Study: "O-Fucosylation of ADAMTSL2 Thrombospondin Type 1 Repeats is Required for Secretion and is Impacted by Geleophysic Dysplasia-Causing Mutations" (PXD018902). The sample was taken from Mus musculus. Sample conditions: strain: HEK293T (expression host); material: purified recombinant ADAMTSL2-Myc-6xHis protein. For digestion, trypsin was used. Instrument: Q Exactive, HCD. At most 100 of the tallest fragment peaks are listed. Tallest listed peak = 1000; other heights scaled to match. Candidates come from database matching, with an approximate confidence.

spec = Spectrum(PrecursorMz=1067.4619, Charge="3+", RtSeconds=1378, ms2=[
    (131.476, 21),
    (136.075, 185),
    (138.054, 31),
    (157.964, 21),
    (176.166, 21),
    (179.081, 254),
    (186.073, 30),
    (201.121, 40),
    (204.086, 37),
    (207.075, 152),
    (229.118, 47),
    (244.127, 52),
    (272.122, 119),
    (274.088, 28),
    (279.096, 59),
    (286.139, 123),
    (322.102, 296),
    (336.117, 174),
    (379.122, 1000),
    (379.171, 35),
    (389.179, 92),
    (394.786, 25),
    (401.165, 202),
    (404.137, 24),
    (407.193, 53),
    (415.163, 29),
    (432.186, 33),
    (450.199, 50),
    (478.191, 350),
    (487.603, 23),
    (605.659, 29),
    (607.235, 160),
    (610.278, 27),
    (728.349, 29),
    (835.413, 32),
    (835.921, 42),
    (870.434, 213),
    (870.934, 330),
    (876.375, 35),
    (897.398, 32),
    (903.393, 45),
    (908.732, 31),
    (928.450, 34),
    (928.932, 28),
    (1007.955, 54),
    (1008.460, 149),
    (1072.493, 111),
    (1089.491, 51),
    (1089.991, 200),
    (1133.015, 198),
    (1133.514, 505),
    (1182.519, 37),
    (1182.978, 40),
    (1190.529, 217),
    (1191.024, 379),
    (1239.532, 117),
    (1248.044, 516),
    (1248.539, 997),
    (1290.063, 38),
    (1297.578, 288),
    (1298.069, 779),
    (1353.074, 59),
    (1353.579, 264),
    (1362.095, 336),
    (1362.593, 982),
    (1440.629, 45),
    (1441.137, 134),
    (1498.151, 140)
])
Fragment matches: 136.075 (imm. Y), 179.081 (a1), 201.121 (internal-VE-CO), 207.075 (b1), 229.118 (internal-VE), 272.122 (internal-DGV), 286.139 (internal-GVE), 322.102 (b2), 379.122 (b3), 401.165 (internal-DGVE), 450.199 (a4), 478.191 (b4), 607.235 (b5), 610.278 (y5), 870.434 (y15^2), 870.934 (y15^2+i), 876.375 (y7), 1007.955 (y17^2), 1072.493 (y9), 1089.491 (y18^2), 1133.015 (y19^2), 1133.514 (y19^2+i), 1190.529 (y20^2), 1191.024 (y20^2+i), 1239.532 (y21-NH3^2), 1248.044 (y21^2), 1248.539 (y21^2+i), 1297.578 (y22^2), 1298.069 (y22^2+i), 1353.074 (y23-H2O^2), 1353.579 (y23-NH3^2), 1362.095 (y23^2), 1362.593 (y23^2+i)
Potential peptides:
1. [Carbamyl]-YDGVEVDDSYC[Carbamidomethyl]DALTRPEPVHEFC[Carbamidomethyl]AGR (90%)
Error: +0.9 ppm; Intensity explained: 83%; Backbone bonds with an ion: 14 of 26; Protein match: ADAMTS-like protein 2 (Adamtsl2, Q7TSK7); Protein positions: 600-626; Taxon: Mus musculus; Precursor neutral mass: 3199.364 Da